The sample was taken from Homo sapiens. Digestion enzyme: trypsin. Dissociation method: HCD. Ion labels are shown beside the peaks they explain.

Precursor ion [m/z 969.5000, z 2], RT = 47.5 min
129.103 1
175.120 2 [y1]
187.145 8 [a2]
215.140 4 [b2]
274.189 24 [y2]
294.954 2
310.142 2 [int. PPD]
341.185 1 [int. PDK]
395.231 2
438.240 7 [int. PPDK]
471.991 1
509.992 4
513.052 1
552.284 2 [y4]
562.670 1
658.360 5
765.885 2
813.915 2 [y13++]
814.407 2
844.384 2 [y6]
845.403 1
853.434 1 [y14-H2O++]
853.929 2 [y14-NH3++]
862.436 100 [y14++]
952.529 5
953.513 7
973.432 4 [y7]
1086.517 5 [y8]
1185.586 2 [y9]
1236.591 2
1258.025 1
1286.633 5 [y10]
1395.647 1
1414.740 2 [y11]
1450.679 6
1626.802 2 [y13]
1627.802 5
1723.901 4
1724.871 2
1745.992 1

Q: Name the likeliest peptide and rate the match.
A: TIPPDKTVIEYEYDVR
Confidence: 99%
Competing matches: nothing close

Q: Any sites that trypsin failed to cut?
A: 1: after K6.